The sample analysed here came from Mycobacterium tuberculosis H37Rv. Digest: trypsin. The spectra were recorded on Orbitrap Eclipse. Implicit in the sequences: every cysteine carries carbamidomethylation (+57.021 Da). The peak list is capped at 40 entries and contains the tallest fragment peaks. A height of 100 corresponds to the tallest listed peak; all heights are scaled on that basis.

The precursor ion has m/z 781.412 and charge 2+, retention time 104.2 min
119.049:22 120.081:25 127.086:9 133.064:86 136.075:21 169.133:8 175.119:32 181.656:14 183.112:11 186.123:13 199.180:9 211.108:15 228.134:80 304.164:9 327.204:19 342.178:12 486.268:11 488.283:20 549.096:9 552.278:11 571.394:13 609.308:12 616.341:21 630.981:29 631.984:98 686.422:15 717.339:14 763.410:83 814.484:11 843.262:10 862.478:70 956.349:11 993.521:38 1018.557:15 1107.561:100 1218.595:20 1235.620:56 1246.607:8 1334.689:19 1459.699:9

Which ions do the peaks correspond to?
[(175.12, "y1"), (304.16, "y2"), (488.28, "y4"), (616.34, "y5"), (763.41, "y6"), (862.48, "y7"), (993.52, "y8"), (1107.56, "y9"), (1235.62, "y10"), (1334.69, "y11"), (228.13, "b2"), (327.20, "b3"), (1218.60, "y10-NH3"), (609.31, "y10-H2O 2+"), (211.11, "b2-NH3"), (552.28, "b5-NH3"), (342.18, "internal-NVQ"), (120.08, "F immonium")]

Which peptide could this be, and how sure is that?
INVQNMVFQAIER (99%)